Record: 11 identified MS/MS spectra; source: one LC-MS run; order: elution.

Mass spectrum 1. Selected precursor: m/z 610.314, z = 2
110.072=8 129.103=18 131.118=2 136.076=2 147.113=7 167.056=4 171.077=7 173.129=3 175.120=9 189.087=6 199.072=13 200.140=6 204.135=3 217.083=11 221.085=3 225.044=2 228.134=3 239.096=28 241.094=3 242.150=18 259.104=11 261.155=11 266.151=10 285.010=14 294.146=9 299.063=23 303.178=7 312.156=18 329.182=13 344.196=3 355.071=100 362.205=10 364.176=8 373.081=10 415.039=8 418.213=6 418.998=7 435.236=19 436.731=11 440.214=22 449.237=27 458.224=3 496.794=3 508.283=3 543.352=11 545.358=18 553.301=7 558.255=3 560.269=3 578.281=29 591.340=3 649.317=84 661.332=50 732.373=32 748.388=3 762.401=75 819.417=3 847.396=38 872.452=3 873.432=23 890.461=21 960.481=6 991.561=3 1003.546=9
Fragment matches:
y(1) +K 147.113
y(2) +G 204.135
y(3) +G 261.155
y(4) +T 362.205
y(5) +S 449.237
y(6) +E 578.281
y(7) +A 649.317
y(8) +L 762.401
y(9) +Q 890.461
y(10) +L 1003.546
b(2) +ES 217.083
b(4) +LQ 458.224
y(1)-H2O 129.103
y(4)-H2O 344.196
y(6)-H2O 560.269
y(9)-H2O 872.452
y(9)-NH3 873.432
y(9)-H2O(2+) 436.731
b(2)-H2O 199.072
b(3)-H2O 312.156
b(4)-H2O 440.214
b(5)-H2O 553.301
a(2) 189.087
LQ internal 242.150
SLQ internal 329.182
Proposed sequence: ESLQLAESTGGK (0.99)
Backbone bonds with an ion: 10 of 11
Order not fixed by the main ion series: E1-S2

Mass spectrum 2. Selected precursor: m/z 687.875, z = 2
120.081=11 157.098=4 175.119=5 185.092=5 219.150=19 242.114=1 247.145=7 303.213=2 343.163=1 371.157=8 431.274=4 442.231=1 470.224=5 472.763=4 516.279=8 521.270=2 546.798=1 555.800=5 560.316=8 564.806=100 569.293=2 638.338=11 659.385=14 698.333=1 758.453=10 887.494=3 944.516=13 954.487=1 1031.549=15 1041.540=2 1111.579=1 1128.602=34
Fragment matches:
y(1) +R 175.119
y(2) +K 303.213
y(3) +Q 431.274
y(4) +E 560.316
y(5) +V 659.385
y(6) +V 758.453
y(7) +E 887.494
y(8) +G 944.516
y(8)(2+) 472.763
y(9) +S 1031.549
y(9)(2+) 516.279
y(10) +P 1128.602
y(10)(2+) 564.806
y(11)(2+) +F 638.338
b(2) +VF 247.145
y(10)-NH3 1111.579
y(10)-H2O(2+) 555.800
a(2) 219.150
PS-CO internal 157.098
PS internal 185.092
PSG internal 242.114
PSGE internal 371.157
PSGEV internal 470.224
PSGEVV internal 569.293
immonium F 120.081
Proposed sequence: VFPSGEVVEQKR (0.99)
Backbone bonds with an ion: 11 of 11
Order not fixed by the main ion series: none

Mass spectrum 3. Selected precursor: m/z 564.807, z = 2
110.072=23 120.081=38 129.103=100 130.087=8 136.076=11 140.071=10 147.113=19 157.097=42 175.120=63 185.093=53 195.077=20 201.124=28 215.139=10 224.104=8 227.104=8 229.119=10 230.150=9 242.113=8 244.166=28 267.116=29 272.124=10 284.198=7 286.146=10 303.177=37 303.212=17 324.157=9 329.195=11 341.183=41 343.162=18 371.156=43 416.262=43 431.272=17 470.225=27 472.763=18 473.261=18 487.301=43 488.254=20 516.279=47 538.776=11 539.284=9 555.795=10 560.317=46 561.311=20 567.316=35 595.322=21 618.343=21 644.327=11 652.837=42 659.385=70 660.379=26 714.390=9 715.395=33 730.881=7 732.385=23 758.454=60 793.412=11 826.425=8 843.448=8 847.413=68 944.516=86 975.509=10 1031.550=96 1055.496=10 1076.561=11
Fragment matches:
y(1) +R 175.120
y(2) +K 303.212
y(3) +Q 431.272
y(4) +E 560.317
y(5) +V 659.385
y(6) +V 758.454
y(8) +GE 944.516
y(8)(2+) 472.763
y(9) +S 1031.550
y(9)(2+) 516.279
b(2) +PS 185.093
b(3) +G 242.113
b(4) +E 371.156
b(5) +V 470.225
b(3)-H2O 224.104
a(2) 157.097
a(4) 343.162
precursor-H2O(2+) 555.795
EV-CO internal 201.124
EV internal 229.119
y(8)(2+) 13C 473.261
Proposed sequence: PSGEVVEQKR (0.99)
Backbone bonds with an ion: 9 of 9
Order not fixed by the main ion series: none

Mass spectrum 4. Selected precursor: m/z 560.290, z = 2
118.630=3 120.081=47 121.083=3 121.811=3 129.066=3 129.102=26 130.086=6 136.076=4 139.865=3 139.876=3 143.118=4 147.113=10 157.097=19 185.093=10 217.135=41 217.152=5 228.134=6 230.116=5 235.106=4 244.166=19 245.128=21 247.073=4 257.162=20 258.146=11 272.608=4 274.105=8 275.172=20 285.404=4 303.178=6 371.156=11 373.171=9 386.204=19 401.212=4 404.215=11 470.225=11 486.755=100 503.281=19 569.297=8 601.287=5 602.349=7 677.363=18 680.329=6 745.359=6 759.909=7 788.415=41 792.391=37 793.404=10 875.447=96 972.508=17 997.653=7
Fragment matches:
y(1) +K 147.113
y(2) +Q 275.172
y(3) +E 404.215
y(4) +V 503.281
y(5) +V 602.349
y(7) +GE 788.415
y(8) +S 875.447
y(9) +P 972.508
y(9)(2+) 486.755
b(2) +FP 245.128
y(1)-H2O 129.102
y(1)-NH3 130.086
y(2)-H2O 257.162
y(2)-NH3 258.146
y(3)-H2O 386.204
a(2) 217.135
PS-CO internal 157.097
PS internal 185.093
SGE internal 274.105
PSGE internal 371.156
SGEV internal 373.171
PSGEV internal 470.225
PSGEVV internal 569.297
immonium F 120.081
immonium F 13C 121.083
Proposed sequence: FPSGEVVEQK (0.99)
Backbone bonds with an ion: 8 of 9
Order not fixed by the main ion series: G4-E5

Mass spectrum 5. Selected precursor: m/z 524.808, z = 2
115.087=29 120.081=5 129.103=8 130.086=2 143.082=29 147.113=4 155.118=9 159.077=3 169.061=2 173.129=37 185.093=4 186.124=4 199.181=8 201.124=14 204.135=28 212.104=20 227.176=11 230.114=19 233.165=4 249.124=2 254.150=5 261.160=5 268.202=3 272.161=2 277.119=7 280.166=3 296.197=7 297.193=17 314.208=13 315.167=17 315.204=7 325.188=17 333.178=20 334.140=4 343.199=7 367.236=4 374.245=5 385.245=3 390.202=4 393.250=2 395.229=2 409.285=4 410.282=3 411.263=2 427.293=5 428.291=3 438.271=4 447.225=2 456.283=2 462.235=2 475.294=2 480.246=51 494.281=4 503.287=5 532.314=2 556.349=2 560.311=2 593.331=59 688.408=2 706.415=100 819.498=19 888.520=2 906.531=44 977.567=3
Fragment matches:
y(1) +K 147.113
y(2) +G 204.135
y(3) +E 333.178
y(4) +F 480.246
y(5) +L 593.331
y(6) +L 706.415
y(7) +I 819.498
y(8) +S 906.531
y(9) +A 977.567
b(2) +AA 143.082
b(3) +S 230.114
b(4) +I 343.199
b(5) +L 456.283
y(1)-H2O 129.103
y(1)-NH3 130.086
y(2)-H2O 186.124
y(3)-H2O 315.167
y(4)-H2O 462.235
y(6)-H2O 688.408
y(8)-H2O 888.520
b(3)-H2O 212.104
b(4)-H2O 325.188
b(5)-H2O 438.271
a(2) 115.087
a(4) 315.204
a(5) 428.291
AS internal 159.077
SI-CO internal 173.129
IL-CO internal 199.181
SI internal 201.124
IL internal 227.176
LF-CO internal 233.165
FE-CO internal 249.124
ASI-H2O internal 254.150
LF internal 261.160
ASI internal 272.161
FE internal 277.119
SIL-H2O internal 296.197
SIL internal 314.208
FEG internal 334.140
LLF internal 374.245
ASIL internal 385.245
LFE internal 390.202
SILL internal 427.293
LFEG internal 447.225
LLFE internal 503.287
immonium F 120.081
Proposed sequence: AASILLFEGK (0.99)
Backbone bonds with an ion: 9 of 9
Order not fixed by the main ion series: none

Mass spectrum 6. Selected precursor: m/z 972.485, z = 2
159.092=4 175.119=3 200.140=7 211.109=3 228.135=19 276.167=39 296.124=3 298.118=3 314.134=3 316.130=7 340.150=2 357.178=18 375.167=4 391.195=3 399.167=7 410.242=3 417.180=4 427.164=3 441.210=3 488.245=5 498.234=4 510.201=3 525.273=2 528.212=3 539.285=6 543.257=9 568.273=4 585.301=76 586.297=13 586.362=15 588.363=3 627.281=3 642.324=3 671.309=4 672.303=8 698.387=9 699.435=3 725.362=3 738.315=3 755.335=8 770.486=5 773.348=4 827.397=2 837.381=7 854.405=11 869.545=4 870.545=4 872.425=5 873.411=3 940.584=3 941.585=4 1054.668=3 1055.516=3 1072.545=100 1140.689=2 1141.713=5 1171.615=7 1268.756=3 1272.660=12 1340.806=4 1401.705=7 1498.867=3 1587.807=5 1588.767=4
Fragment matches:
y(1) +R 175.119
y(2) +T 276.167
y(3) +D 391.195
y(4) +P 488.245
y(5) +P 585.301
y(6) +L 698.387
y(9) +PNY 1072.545
y(10) +V 1171.615
y(11) +T 1272.660
y(12) +E 1401.705
b(2) +NL 228.135
b(3) +E 357.178
b(4) +W 543.257
b(5) +E 672.303
b(6) +T 773.348
b(7) +V 872.425
y(5)-NH3 568.273
y(9)-NH3 1055.516
b(2)-NH3 211.109
b(3)-NH3 340.150
b(6)-H2O 755.335
b(7)-H2O 854.405
a(2) 200.140
PDT-H2O internal 296.124
EW-H2O internal 298.118
PDT internal 314.134
EW internal 316.130
PNY internal 375.167
WET-H2O internal 399.167
WET internal 417.180
immonium W 159.092
Proposed sequence: NLEWETVPNYLPPDTR (0.99)
Backbone bonds with an ion: 12 of 15
Order not fixed by the main ion series: N1-L2, P8-Y10

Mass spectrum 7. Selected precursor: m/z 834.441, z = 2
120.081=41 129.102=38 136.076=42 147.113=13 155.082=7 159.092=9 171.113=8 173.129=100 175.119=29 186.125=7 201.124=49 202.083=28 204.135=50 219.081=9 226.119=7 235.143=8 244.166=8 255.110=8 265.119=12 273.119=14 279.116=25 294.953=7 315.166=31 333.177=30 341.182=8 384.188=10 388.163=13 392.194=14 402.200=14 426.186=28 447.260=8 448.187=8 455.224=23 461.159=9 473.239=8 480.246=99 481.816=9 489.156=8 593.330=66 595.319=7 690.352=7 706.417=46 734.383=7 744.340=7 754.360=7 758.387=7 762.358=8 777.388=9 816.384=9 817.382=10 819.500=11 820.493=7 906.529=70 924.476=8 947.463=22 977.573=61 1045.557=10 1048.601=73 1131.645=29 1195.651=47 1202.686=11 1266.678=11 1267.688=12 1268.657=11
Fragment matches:
y(1) +K 147.113
y(2) +G 204.135
y(3) +E 333.177
y(4) +F 480.246
y(5) +L 593.330
y(6) +L 706.417
y(7) +I 819.500
y(8) +S 906.529
y(9) +A 977.573
y(10) +A 1048.601
y(11) +M(+15.99) 1195.651
y(12) +A 1266.678
y(14)(2+) +NS 734.383
b(2) +SL 201.124
b(3) +N 315.166
b(4) +S 402.200
b(5) +A 473.239
b(8) +M(+15.99)AA 762.358
y(1)-H2O 129.102
y(2)-H2O 186.125
y(11)-CH4SO 1131.645
y(12)-CH4SO 1202.686
b(4)-H2O 384.188
b(5)-H2O 455.224
b(8)-H2O 744.340
a(2) 173.129
NS internal 202.083
AM(+15.99) internal 219.081
NSA-H2O internal 255.110
NSA internal 273.119
immonium F 120.081
y(12) 13C 1267.688
Proposed sequence: SLNSAM(+15.99)AASILLFEGK (0.99)
Backbone bonds with an ion: 14 of 15
Order not fixed by the main ion series: S1-L2

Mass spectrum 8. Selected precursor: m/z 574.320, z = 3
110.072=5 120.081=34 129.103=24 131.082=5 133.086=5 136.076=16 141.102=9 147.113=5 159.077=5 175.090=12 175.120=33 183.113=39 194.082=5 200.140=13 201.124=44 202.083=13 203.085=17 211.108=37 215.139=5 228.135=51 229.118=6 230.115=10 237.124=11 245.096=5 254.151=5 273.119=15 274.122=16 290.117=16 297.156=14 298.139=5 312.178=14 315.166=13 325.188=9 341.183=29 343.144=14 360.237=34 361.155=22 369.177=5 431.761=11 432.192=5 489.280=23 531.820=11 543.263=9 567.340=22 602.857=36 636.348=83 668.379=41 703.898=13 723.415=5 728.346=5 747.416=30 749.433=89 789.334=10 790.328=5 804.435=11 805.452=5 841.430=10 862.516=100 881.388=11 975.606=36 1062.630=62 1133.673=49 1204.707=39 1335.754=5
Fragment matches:
y(1) +R 175.120
y(3) +GK 360.237
y(4) +E 489.280
y(5) +F 636.348
y(6) +L 749.433
y(7) +L 862.516
y(7)(2+) 431.761
y(8) +I 975.606
y(9) +S 1062.630
y(9)(2+) 531.820
y(10) +A 1133.673
y(10)(2+) 567.340
y(11) +A 1204.707
y(11)(2+) 602.857
y(12) +M 1335.754
y(12)(2+) 668.379
y(13)(2+) +A 703.898
y(14)(2+) +S 747.416
y(15)(2+) +N 804.435
b(2) +LN 228.135
b(3) +S 315.166
b(2)-NH3 211.108
b(3)-H2O 297.156
b(3)-NH3 298.139
b(4)-NH3 369.177
b(8)-H2O 728.346
b(9)-H2O 841.430
a(2) 200.140
SA-CO internal 131.082
SA internal 159.077
AM-CO internal 175.090
SI-H2O internal 183.113
SI internal 201.124
NS internal 202.083
AM internal 203.085
AAS internal 230.115
NSA internal 273.119
AMA internal 274.122
SAM internal 290.117
SAMA internal 361.155
immonium F 120.081
Proposed sequence: LNSAMAASILLFEGKR (0.99)
Backbone bonds with an ion: 14 of 15
Order not fixed by the main ion series: G14-K15

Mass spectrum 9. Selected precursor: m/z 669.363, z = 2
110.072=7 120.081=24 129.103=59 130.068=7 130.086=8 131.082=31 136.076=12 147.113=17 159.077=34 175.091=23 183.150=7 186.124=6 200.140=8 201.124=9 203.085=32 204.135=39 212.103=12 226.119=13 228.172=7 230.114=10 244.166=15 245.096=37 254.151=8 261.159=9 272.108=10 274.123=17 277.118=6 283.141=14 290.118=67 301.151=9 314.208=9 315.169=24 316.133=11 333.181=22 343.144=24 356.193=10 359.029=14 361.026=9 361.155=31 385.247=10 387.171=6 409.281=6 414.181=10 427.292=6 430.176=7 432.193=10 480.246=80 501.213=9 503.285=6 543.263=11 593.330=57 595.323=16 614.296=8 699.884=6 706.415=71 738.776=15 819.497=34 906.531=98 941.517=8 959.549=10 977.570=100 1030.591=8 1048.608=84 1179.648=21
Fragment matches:
y(1) +K 147.113
y(2) +G 204.135
y(3) +E 333.181
y(4) +F 480.246
y(5) +L 593.330
y(6) +L 706.415
y(7) +I 819.497
y(8) +S 906.531
y(9) +A 977.570
y(10) +A 1048.608
y(11) +M 1179.648
b(2) +SA 159.077
b(3) +M 290.118
b(4) +A 361.155
b(5) +A 432.193
y(1)-H2O 129.103
y(1)-NH3 130.086
y(2)-H2O 186.124
y(3)-H2O 315.169
y(10)-H2O 1030.591
b(3)-H2O 272.108
b(4)-H2O 343.144
b(5)-H2O 414.181
b(6)-H2O 501.213
b(7)-H2O 614.296
a(2) 131.082
AM-CO internal 175.091
SI internal 201.124
AM internal 203.085
AAS-H2O internal 212.103
AAS internal 230.114
LF internal 261.159
AMA internal 274.123
FE internal 277.118
SIL internal 314.208
ASIL internal 385.247
SILL internal 427.292
LLFE internal 503.285
immonium F 120.081
Proposed sequence: SAMAASILLFEGK (0.99)
Backbone bonds with an ion: 11 of 12
Order not fixed by the main ion series: S1-A2

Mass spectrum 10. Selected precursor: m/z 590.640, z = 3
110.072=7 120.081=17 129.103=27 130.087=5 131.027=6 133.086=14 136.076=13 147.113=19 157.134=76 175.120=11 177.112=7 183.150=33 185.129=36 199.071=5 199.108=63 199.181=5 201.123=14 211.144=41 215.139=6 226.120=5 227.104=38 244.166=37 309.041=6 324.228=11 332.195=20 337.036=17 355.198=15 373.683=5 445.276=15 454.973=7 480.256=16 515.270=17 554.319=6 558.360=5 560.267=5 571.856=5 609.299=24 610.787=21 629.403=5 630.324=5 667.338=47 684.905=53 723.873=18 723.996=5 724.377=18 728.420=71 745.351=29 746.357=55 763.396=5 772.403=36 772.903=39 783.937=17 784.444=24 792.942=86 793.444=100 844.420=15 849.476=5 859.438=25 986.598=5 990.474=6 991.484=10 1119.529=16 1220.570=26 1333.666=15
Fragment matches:
y(1) +R 175.120
y(4) +AAY 480.256
y(5) +E 609.299
y(6) +H 746.357
y(6)(2+) 373.683
y(7) +I 859.438
y(8) +M 990.474
y(9) +E 1119.529
y(9)(2+) 560.267
y(10) +T 1220.570
y(10)(2+) 610.787
y(11) +L 1333.666
y(11)(2+) 667.338
y(12)(2+) +L 723.873
y(13)(2+) +P 772.403
y(13)(3+) 515.270
b(2) +PE 227.104
y(13)-H2O(2+) 763.396
a(2) 199.108
PLL internal 324.228
PLLTE internal 554.319
immonium H 110.072
immonium Y 136.076
y(12)(2+) 13C 724.377
y(13)(2+) 13C 772.903
Proposed sequence: PEPLLTEMIHEAAYR (0.99)
Backbone bonds with an ion: 11 of 14
Order not fixed by the main ion series: P1-E2, A12-Y14

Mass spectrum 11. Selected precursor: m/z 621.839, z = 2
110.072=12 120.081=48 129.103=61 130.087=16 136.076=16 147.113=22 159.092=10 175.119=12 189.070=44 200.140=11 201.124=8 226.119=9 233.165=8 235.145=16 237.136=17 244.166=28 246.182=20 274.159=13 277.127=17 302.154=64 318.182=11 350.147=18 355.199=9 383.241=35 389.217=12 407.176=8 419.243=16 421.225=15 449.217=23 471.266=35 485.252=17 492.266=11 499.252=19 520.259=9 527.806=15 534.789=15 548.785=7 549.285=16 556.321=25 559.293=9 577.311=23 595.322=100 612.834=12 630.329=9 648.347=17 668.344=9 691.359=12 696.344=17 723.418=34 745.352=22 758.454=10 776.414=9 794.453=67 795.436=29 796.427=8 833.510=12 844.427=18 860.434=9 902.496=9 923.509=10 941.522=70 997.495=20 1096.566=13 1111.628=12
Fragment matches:
y(1) +K 147.113
y(2) +V 246.182
y(3) +H 383.241
y(5) +PD 595.322
y(6) +K 723.418
y(7) +A 794.453
y(8) +F 941.522
y(8)(2+) 471.266
y(9)(2+) +I 527.806
y(10) +G 1111.628
y(10)(2+) 556.321
b(2) +MG 189.070
b(3) +I 302.154
b(4) +F 449.217
b(5) +A 520.259
b(8) +KPD 860.434
b(9) +H 997.495
b(9)(2+) 499.252
b(10) +V 1096.566
b(10)(2+) 548.785
y(1)-H2O 129.103
y(1)-NH3 130.087
y(5)-H2O 577.311
y(7)-NH3(2+) 389.217
y(8)-H2O 923.509
a(3) 274.159
a(4) 421.225
a(5) 492.266
precursor-H2O(2+) 612.834
AK internal 200.140
HV internal 237.136
GIF internal 318.182
PDH internal 350.147
immonium H 110.072
immonium F 120.081
Proposed sequence: MGIFAKPDHVK (0.99)
Backbone bonds with an ion: 9 of 10
Order not fixed by the main ion series: P7-D8

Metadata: Taxonomy: Homo sapiens. Ion dissociation was performed by HCD.